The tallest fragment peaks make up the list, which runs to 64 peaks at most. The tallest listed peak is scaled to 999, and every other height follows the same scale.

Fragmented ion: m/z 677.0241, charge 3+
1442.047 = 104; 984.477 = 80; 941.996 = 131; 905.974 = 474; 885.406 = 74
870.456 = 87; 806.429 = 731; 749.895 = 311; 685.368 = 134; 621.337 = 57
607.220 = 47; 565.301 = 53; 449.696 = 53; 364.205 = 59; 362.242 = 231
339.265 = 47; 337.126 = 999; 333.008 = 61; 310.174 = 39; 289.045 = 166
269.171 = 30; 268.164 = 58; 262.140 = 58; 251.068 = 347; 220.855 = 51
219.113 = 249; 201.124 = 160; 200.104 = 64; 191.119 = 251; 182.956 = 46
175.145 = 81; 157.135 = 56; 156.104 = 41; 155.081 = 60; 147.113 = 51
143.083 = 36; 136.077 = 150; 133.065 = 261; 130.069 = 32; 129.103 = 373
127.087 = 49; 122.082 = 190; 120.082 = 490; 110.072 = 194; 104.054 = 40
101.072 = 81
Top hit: FAAQLEQLQENIAQNRR
Confidence: 90%
Other contenders: nothing close
Mods: none; Monoisotopic mass: 2028.0501 Da; Backbone bonds with an ion: 6 of 16; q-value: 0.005; Measured neutral mass: 2028.050 Da
Fragment annotation:
Q immonium 101.072
F immonium 120.082
a2 191.119
b2 219.113
y10^2+ 621.337
y11^2+ 685.368
y12^2+ 749.895
y13^2+ 806.429
y14^2+ 870.456
y15^2+ 905.974

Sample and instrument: Source organism: Paramecium tetraurelia. Sample details: material: whole-cell extract; time: beginning of sexual cycle (meiosis); medium: WGP medium, then starved; extract: anti-FLAG immunoprecipitate. Digested with trypsin. Measured on Q Exactive.